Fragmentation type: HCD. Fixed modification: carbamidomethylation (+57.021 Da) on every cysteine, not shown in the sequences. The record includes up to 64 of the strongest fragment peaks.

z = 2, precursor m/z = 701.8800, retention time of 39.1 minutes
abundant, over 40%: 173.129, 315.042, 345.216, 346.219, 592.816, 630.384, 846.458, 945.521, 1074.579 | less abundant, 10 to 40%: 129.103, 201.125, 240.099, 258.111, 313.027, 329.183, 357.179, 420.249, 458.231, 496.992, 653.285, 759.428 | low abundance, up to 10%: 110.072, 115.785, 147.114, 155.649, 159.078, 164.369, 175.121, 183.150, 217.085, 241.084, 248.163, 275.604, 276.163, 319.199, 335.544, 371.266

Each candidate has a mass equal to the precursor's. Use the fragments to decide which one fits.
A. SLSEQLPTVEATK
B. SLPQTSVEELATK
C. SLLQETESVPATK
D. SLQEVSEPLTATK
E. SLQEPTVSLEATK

Answer: D

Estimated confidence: secure
Ions assigned:
mz,ion
630.384,y_6
846.458,y_8
945.521,y_9
1074.579,y_10
173.129,a_2
592.816,y_11-H2O++
258.111,int QE
201.125,b_2
759.428,y_7
458.231,b_4
420.249,y_4
357.179,int QEV
129.103,y_1-H2O
329.183,b_3
240.099,int QE-H2O
217.085,int SE
147.114,y_1
248.163,y_2
319.199,y_3